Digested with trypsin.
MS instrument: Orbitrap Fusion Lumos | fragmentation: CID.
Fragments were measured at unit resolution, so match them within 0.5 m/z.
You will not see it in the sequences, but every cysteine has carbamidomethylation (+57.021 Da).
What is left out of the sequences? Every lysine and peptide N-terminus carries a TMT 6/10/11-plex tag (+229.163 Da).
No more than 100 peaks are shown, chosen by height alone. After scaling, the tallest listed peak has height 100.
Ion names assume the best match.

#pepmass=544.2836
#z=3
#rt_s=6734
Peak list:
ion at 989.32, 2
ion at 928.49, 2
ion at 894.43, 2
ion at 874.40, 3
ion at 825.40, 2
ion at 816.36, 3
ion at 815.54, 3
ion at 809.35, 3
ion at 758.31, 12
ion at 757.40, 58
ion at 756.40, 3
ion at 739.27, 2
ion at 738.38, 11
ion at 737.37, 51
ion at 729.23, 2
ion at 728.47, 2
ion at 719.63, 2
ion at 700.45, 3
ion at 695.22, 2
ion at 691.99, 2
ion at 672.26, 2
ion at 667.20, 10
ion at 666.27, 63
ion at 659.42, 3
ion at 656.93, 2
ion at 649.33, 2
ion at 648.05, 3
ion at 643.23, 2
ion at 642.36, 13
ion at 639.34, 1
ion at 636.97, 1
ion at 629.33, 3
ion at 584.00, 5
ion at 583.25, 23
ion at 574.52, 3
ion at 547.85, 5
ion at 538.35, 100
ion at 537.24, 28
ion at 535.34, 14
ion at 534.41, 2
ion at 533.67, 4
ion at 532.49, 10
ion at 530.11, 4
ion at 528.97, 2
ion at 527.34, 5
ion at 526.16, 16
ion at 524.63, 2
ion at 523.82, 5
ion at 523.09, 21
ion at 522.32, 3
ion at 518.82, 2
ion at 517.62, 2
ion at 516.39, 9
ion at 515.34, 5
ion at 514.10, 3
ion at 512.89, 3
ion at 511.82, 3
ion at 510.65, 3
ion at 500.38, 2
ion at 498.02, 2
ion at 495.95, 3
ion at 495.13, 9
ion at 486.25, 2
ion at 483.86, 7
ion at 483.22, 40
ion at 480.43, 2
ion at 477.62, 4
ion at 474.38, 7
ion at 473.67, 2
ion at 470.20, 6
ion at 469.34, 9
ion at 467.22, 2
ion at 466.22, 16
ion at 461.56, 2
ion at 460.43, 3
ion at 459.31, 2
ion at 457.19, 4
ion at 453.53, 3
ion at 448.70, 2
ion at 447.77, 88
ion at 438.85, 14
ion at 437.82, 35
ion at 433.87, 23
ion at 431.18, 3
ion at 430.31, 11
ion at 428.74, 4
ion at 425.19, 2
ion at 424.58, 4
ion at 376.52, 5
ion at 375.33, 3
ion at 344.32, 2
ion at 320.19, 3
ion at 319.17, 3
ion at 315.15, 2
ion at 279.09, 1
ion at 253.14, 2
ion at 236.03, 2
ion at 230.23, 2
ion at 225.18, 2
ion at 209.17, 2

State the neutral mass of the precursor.
First m/z − 1.00728, then × 3: 1629.829 Da.

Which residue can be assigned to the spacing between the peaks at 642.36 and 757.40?
A gap of 115.04 fits aspartate (D), residue mass 115.03.

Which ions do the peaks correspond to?
319.17 is y3 +SGR, 466.22 is y4 +F, 537.24 is y5 +A, 666.27 is y6 +E, 737.37 is y7 +A, 874.40 is y8 +H, 437.82 is y8++, 989.32 is y9 +D, 495.13 is y9++, 430.31 is b2 +EA, 642.36 is b4 +LV, 757.40 is b5 +D, 447.77 is b6++ +H, 483.22 is b7++ +A, 547.85 is b8++ +E, 583.25 is b9++ +A, 656.93 is b10++ +F, 700.45 is b11++ +S, 515.34 is a3, 538.35 is precursor-H2O+++, 431.18 is b2 isotope, 467.22 is y4 isotope, 643.23 is b4 isotope, 667.20 is y6 isotope, 738.38 is y7 isotope, 758.31 is b5 isotope

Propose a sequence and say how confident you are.
EALVDHAEAFSGR
Assignment confidence: 99%